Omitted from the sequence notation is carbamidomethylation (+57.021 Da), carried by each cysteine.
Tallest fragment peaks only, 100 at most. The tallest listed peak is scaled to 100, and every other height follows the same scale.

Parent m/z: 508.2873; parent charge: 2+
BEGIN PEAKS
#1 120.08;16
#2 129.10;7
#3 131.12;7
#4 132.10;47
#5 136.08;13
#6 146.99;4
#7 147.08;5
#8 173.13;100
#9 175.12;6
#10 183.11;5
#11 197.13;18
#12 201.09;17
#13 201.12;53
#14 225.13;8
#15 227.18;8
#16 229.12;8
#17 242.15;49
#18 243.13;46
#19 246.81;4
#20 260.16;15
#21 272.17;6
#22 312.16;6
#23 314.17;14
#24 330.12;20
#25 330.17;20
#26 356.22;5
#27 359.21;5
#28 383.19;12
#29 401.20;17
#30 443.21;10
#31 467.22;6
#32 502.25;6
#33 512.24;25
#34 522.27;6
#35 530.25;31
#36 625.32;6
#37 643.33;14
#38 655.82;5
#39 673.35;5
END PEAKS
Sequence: SLEAEILQL
Confidence: 99%
PTMs: none
Chemical formula: C45H78N10O16
Error: +0.3 ppm
Explained intensity: 74%
Protein: Myosin-10 (MYH10, P35580)
Position in protein: 1684-1692
Observed mass: 1014.560 Da
Specificity: one end was not made by the enzyme
Residues the ladder does not order: S1-L2, E3-A4
Fragment assignments:
132.10	y1
260.16	y2
201.12	b2
401.20	b4
530.25	b5
643.33	b6
242.15	y2-H2O
243.13	y2-NH3
356.22	y3-NH3
183.11	b2-H2O
312.16	b3-H2O
383.19	b4-H2O
512.24	b5-H2O
625.32	b6-H2O
173.13	a2
502.25	a5
201.09	EA internal
227.18	IL internal
314.17	LEA internal
443.21	LEAE internal

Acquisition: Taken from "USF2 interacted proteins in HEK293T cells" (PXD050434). Derived from Homo sapiens. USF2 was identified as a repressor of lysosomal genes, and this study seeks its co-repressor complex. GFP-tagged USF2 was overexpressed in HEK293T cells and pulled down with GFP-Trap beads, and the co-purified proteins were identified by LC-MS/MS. Conditions of this sample: strain: HEK293T; material: cells; genotype: overexpression of GFP-USF2; treatment: GFP-Trap pull-down (bait GFP-USF2); extract: GFP-Trap eluate. Proteolysis was carried out with trypsin. Data were collected with HCD fragmentation on Orbitrap Exploris 240.